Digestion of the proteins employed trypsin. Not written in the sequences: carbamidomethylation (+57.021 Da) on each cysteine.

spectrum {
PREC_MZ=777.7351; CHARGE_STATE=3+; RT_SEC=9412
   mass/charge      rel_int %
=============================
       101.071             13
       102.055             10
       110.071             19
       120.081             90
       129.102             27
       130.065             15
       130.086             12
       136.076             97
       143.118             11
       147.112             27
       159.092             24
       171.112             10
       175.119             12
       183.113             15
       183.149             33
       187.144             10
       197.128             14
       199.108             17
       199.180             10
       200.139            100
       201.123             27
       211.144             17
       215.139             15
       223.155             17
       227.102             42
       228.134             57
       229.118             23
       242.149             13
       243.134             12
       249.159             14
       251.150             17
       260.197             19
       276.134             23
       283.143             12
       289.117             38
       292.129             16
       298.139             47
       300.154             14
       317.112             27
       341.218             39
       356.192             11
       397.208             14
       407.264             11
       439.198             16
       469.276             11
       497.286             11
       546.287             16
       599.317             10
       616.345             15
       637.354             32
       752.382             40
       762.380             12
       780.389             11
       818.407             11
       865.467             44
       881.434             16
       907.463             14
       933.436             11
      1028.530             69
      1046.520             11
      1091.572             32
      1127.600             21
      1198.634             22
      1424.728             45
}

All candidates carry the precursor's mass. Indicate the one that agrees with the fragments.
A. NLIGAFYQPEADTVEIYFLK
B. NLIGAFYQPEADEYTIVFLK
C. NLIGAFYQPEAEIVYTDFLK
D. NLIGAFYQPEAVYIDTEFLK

Pick D, NLIGAFYQPEAVYIDTEFLK. Matched b and y fragment ions: 11 for A, 11 for B, 11 for C and 15 for D.

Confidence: 99%
Marked peaks:
| m/z | ion |
|---|---|
| 147.112 | y1 |
| 260.197 | y2 |
| 407.264 | y3 |
| 637.354 | y5 |
| 752.382 | y6 |
| 865.467 | y7 |
| 1028.530 | y8 |
| 1127.600 | y9 |
| 1198.634 | y10 |
| 1424.728 | y12 |
| 228.134 | b2 |
| 341.218 | b3 |
| 469.276 | b5 |
| 616.345 | b6 |
| 907.463 | b8 |
| 129.102 | y1-18 |
| 130.086 | y1-17 |
| 599.317 | b6-17 |
| 762.380 | b7-17 |
| 200.139 | a2 |
| 143.118 | int IG-28 |
| 171.112 | int IG |
| 199.108 | int PE-28 |
| 201.123 | int ID-28 |
| 227.102 | int PE |
| 229.118 | int ID |
| 242.149 | int IGA |
| 276.134 | int GAF |
| 292.129 | int YQ |
| 298.139 | int PEA |
| 300.154 | int EAV |
| 397.208 | int PEAV |
| 439.198 | int FYQ |
| 101.071 | imm. Q |
| 102.055 | imm. E |
| 120.081 | imm. F |
| 136.076 | imm. Y |